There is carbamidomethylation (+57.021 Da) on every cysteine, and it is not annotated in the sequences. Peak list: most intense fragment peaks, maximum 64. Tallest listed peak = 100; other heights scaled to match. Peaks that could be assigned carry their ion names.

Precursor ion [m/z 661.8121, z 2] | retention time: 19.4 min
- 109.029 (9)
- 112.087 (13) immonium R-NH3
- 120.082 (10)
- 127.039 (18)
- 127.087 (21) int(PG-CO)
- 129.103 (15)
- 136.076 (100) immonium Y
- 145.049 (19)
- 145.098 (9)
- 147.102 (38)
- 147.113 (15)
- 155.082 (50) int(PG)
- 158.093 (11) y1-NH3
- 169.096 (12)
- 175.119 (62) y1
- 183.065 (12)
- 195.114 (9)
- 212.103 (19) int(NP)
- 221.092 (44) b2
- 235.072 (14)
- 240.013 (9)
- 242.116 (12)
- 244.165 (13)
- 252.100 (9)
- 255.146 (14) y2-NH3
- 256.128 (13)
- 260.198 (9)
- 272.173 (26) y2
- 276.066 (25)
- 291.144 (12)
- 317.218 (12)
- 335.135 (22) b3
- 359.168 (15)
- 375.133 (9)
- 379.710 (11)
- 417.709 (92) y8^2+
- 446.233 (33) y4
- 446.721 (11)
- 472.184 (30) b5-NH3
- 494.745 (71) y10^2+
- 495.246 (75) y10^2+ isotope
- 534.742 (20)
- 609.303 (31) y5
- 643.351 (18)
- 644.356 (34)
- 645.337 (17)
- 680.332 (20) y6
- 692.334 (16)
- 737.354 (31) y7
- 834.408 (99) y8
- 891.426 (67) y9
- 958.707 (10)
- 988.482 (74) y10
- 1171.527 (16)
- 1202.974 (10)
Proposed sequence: YGNPGPGAYSSPR (almost certain)
Modifications: none
Chemical formula: C58H83N17O19
Share of listed intensity explained: 68%
Bond coverage: 10 of 12
Organism: Chlamydomonas reinhardtii
Neutral mass: 1321.610 Da
Order not fixed by the main ion series: Y1-G2

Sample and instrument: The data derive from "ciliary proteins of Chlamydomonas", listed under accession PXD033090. The analysed material came from Chlamydomonas reinhardtii. Conditions of this sample: strain: 21gr (CC-1690, mt+); genotype: wild type; material: cilia. Peptides were generated by digestion with trypsin. Acquisition: HCD on Q Exactive HF.